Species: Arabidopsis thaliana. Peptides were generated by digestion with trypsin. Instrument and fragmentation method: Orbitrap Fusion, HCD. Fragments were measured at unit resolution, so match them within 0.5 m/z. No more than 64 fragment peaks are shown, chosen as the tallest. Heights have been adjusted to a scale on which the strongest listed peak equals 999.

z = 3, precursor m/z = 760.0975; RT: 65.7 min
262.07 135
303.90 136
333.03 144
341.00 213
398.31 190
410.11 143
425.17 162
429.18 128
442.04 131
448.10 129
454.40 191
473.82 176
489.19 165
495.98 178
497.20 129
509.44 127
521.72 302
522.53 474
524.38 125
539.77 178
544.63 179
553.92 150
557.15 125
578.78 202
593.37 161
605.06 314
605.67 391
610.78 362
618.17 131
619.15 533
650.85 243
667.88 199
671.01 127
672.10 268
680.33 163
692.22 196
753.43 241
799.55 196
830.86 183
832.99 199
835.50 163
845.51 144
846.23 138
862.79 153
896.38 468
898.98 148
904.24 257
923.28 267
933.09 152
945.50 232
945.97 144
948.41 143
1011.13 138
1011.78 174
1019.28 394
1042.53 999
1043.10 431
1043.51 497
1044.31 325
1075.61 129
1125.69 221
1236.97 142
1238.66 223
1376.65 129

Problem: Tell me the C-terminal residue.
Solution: It is lysine (K).

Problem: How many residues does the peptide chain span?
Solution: It contains 21 residues.

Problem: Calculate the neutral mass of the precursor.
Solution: The m/z less the proton mass (1.00728), all multiplied by 3, is 2277.271 Da.

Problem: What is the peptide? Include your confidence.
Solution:
  KGSVGIKPENLLPVDIPSTWK: confident, 99%

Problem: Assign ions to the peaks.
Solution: 333.03 [y2]; 429.18 [b5]; 521.72 [y9++]; 524.38 [b6-H2O]; 578.78 [y10++]; 618.17 [y5]; 619.15 [b12++]; 667.88 [b13++]; 692.22 [y12++]; 830.86 [b16++]; 846.23 [y7]; 896.38 [b9]; 923.28 [b18++]; 945.50 [y8]; 1042.53 [y9]; 1075.61 [y20++]